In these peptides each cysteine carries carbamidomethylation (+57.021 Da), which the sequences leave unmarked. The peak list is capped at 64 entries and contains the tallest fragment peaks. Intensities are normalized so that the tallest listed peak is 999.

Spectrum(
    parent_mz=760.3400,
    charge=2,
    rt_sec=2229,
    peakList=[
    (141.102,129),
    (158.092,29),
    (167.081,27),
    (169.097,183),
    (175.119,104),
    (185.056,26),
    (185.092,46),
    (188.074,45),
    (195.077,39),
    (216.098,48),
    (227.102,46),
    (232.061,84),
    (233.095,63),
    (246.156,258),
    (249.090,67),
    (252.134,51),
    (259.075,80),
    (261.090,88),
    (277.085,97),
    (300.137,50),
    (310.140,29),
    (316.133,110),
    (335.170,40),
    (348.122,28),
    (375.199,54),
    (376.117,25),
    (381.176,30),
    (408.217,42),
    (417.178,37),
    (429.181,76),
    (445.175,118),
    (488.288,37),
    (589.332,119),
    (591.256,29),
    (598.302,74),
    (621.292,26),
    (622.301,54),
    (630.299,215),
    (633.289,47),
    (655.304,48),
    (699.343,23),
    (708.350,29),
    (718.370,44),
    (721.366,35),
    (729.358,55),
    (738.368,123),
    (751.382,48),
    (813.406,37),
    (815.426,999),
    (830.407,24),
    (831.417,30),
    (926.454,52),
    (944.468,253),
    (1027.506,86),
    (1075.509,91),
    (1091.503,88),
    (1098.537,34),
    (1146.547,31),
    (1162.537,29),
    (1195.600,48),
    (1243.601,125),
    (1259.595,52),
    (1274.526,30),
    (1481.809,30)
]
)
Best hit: M[Oxidation]EPAMEPETLEAR
Match probability: 0.85
Could also be: MEPAM[Oxidation]EPETLEAR (prob. 0.10)
Modifications: oxidation on M1
Formula: C62H102N16O24S2
From protein: ADP-ribosylation factor-binding protein GGA1 (GGA1, Q9UJY5)
Position in protein: 1-13
Stretches of unproven order: M1-E2
Fragment annotation, assuming the first:
internal-PA-CO 141.102
y1-NH3 158.092
internal-PA 169.097
y1 175.119
internal-EP 227.102
internal-ME-CO 233.095
y2 246.156
a2 249.090
b2-H2O 259.075
internal-ME 261.090
b2 277.085
internal-PAM 300.137
b3-CH4SO 310.140
y3 375.199
b4-CH4SO 381.176
y7++ 408.217
a4 417.178
internal-EPAM 429.181
b4 445.175
y4 488.288
y5 589.332
y11++ 622.301
y6 718.370
y7 815.426
y8-H2O 926.454
y8 944.468
y9 1075.509
y10 1146.547
y11 1243.601
b11 1274.526

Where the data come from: Sample: Homo sapiens. Protein digestion was performed with trypsin. Dissociation method: HCD.